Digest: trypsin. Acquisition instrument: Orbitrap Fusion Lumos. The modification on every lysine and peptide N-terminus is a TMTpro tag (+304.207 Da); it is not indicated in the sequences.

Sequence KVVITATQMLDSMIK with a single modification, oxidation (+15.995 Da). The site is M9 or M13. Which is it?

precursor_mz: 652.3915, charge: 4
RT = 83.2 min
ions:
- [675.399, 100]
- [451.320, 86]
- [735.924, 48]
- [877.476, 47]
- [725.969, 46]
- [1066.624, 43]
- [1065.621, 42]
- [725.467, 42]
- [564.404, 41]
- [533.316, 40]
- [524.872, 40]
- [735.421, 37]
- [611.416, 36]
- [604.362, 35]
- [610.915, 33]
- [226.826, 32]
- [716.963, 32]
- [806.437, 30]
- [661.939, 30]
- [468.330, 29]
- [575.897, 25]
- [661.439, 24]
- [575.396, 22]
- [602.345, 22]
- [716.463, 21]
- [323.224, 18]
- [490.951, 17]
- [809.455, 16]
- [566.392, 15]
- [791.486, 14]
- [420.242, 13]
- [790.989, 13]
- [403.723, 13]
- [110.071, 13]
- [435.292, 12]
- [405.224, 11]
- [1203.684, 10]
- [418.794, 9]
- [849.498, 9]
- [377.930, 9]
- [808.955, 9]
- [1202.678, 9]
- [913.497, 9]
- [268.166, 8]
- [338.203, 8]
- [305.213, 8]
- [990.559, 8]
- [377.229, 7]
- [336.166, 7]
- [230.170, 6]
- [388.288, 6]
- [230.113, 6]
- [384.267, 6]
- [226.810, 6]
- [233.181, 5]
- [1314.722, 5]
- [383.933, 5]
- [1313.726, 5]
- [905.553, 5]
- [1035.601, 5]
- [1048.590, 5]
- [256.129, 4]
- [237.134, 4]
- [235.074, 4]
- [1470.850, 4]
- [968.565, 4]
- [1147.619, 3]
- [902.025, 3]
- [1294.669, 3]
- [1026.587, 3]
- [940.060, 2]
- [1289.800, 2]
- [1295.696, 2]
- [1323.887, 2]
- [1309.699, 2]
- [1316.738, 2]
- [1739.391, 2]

The site is M13, that is, KVVITATQMLDSM(+15.99)IK. What is seen for b9²⁺ at 790.989, y5 at 913.497 and y6 at 1026.587 fits M13 and does not fit M9.

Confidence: 99%
Ions assigned: 305.21 (cleaved tag), 418.79 (b2²⁺), 451.32 (y1), 468.33 (b3²⁺), 524.87 (b4²⁺), 564.40 (y2), 566.39 (b5-H2O²⁺), 575.40 (b5²⁺), 575.90 (b5²⁺ M+1), 610.92 (b6²⁺), 611.42 (b6²⁺ M+1), 661.44 (b7²⁺), 661.94 (b7²⁺ M+1), 716.46 (b8-H2O²⁺), 716.96 (b8-H2O²⁺ M+1), 725.47 (b8²⁺), 725.97 (b8²⁺ M+1), 790.99 (b9²⁺), 791.49 (b9²⁺ M+1), 849.50 (y5-CH4SO), 877.48 (y13-NH3²⁺), 913.50 (y5), 1026.59 (y6)